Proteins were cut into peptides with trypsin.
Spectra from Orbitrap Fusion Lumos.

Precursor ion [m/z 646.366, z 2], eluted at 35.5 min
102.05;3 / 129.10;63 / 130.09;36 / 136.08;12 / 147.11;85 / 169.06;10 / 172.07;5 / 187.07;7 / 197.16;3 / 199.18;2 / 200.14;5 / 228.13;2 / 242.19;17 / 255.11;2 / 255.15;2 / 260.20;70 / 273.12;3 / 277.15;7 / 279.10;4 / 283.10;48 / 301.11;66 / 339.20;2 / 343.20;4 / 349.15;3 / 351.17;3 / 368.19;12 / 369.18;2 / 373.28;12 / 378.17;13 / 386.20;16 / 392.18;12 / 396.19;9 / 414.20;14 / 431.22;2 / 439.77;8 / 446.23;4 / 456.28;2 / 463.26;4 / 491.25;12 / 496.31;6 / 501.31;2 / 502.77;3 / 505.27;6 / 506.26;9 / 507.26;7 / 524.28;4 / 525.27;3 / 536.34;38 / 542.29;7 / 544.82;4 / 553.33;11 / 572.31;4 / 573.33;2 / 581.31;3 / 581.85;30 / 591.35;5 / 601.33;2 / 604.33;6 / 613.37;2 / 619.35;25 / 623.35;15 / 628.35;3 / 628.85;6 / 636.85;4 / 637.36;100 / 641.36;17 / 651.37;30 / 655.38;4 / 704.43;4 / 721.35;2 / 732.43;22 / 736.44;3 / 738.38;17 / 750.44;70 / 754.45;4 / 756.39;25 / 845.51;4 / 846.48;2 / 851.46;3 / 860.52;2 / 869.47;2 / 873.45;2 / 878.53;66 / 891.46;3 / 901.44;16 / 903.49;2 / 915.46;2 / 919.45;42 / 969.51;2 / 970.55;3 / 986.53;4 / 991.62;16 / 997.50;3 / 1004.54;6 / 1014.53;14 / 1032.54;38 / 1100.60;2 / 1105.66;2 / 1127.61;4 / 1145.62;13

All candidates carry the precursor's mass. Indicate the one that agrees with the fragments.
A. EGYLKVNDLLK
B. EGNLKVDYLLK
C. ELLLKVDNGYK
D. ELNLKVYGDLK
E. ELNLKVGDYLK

B, namely EGNLKVDYLLK. Matched b and y ion counts: 10 for A, 22 for B, 3 for C, 5 for D and 7 for E.

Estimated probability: 99%
Peak labels:
147.11,y1+ +K
260.20,y2+ +L
373.28,y3+ +L
536.34,y4+ +Y
651.37,y5+ +D
750.44,y6+ +V
878.53,y7+ +K
439.77,y7++
991.62,y8+ +L
496.31,y8++
1105.66,y9+ +N
553.33,y9++
581.85,y10++ +G
187.07,b2+ +EG
301.11,b3+ +N
414.20,b4+ +L
542.29,b5+ +K
641.36,b6+ +V
756.39,b7+ +D
919.45,b8+ +Y
1032.54,b9+ +L
1145.62,b10+ +L
129.10,y1-H2O+
130.09,y1-NH3+
242.19,y2-H2O+
732.43,y6-H2O+
860.52,y7-H2O+
544.82,y9-NH3++
573.33,y10-NH3++
169.06,b2-H2O+
283.10,b3-H2O+
396.19,b4-H2O+
524.28,b5-H2O+
525.27,b5-NH3+
623.35,b6-H2O+
738.38,b7-H2O+
901.44,b8-H2O+
1014.53,b9-H2O+
1127.61,b10-H2O+
102.05,a1+
273.12,a3+
386.20,a4+
613.37,a6+
891.46,a8+
1004.54,a9+
637.36,p-H2O++
172.07,internal GN
200.14,internal NL-CO
228.13,internal NL
277.15,internal YL
279.10,internal DY
343.20,internal KVD
378.17,internal VDY
392.18,internal DYL
456.28,internal LKVD
491.25,internal VDYL
505.27,internal DYLL
506.26,internal KVDY
136.08,imm Y